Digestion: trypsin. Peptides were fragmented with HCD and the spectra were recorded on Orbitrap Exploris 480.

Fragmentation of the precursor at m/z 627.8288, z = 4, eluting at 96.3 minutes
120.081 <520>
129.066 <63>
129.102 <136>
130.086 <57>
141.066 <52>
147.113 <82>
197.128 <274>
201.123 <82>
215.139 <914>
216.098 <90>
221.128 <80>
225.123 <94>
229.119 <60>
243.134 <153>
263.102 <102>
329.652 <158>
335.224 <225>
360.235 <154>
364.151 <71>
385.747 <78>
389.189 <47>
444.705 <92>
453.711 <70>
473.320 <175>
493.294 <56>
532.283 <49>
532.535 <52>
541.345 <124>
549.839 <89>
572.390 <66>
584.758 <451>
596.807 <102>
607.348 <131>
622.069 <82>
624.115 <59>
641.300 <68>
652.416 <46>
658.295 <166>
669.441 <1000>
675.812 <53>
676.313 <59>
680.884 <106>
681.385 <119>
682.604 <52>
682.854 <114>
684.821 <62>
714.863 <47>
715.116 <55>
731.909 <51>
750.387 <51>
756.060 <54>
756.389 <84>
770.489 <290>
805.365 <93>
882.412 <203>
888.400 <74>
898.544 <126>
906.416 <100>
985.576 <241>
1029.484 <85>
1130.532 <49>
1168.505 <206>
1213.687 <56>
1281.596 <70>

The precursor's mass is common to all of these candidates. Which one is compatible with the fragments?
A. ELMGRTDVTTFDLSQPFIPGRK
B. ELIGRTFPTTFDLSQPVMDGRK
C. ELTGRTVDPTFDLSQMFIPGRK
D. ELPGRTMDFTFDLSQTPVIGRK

Chosen: D (ELPGRTMDFTFDLSQTPVIGRK). The b and y ion matches total 4 for A, 4 for B, 5 for C and 17 for D.

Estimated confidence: 99%
Fragment annotation: 147.113 is y1, 360.235 is y3, 473.320 is y4, 572.390 is y5, 669.441 is y6, 335.224 is y6++, 770.489 is y7, 385.747 is y7++, 898.544 is y8, 985.576 is y9, 493.294 is y9++, 549.839 is y10++, 1213.687 is y11, 607.348 is y11++, 680.884 is y12++, 756.060 is y20+++, 243.134 is b2, 129.102 is y1-H2O, 130.086 is y1-NH3, 652.416 is y6-NH3, 225.123 is b2-H2O, 882.412 is b8-H2O, 1029.484 is b9-H2O, 1130.532 is b10-H2O, 215.139 is a2, 197.128 is int PV, 201.123 is int LS, 216.098 is int SQ, 229.119 is int DL, 263.102 is int DF, 364.151 is int DFT, 658.295 is int PGRTMD, 120.081 is F immonium, 681.385 is y12++ M+1, 756.389 is y20+++ M+1